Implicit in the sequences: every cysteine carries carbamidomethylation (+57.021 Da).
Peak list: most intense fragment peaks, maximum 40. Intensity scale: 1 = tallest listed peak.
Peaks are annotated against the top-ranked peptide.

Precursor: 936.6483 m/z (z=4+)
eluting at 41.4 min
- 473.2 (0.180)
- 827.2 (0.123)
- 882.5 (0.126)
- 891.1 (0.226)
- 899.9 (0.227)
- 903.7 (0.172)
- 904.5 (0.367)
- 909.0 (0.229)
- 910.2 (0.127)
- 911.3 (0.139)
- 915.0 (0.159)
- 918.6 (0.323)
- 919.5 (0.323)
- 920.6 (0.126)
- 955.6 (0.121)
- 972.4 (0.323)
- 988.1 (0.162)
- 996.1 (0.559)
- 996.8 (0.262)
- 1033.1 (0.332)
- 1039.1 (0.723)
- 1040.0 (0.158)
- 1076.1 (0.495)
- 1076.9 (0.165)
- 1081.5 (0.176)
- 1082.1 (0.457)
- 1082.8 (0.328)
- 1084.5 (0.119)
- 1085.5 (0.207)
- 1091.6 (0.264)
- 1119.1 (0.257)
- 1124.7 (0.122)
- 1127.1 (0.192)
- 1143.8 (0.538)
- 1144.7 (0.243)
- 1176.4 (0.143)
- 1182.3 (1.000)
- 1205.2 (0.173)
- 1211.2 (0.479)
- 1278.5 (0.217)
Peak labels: 473.2 -> y4, 891.1 -> y16++, 955.6 -> y17++ +E, 1084.5 -> y19++ +EE, 1278.5 -> y22++ +EEE, 972.4 -> y25+++ +DDE, 996.1 -> y26+++ +A, 1039.1 -> y27+++ +E, 1082.1 -> y28+++ +E, 1124.7 -> y29+++ +Q, 1143.8 -> y30+++ +G, 1211.2 -> y32+++ +SD, 909.0 -> b16-H2O++
Assignment: ISDGQEEADDEEEEEEEEITKTSGNPKHDPEDL
ID confidence: 90%
Formula: C151H231N39O72
Calculated mass: 3742.5613 Da
Precursor error: +0.7 ppm
Share of listed intensity explained: 39%
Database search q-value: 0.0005
Protein: Protein canopy homolog 4 (Cnpy4, Q8BQ47)
Residues: 213-245
Residues whose order the peaks leave open: S2-D3, D9-E11, E18-D29, P30-L33

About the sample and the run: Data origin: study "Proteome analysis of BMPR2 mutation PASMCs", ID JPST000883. The origin of the sample is Mus musculus. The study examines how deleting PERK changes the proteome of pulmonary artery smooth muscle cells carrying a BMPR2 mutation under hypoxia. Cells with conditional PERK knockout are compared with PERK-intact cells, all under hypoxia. Conditions of this sample: material: pulmonary artery smooth muscle cells; treatment: hypoxia. The proteins underwent trypsin digestion. The peptides were measured on Orbitrap Fusion ETD. Expect fragment mass errors of up to 0.5 m/z.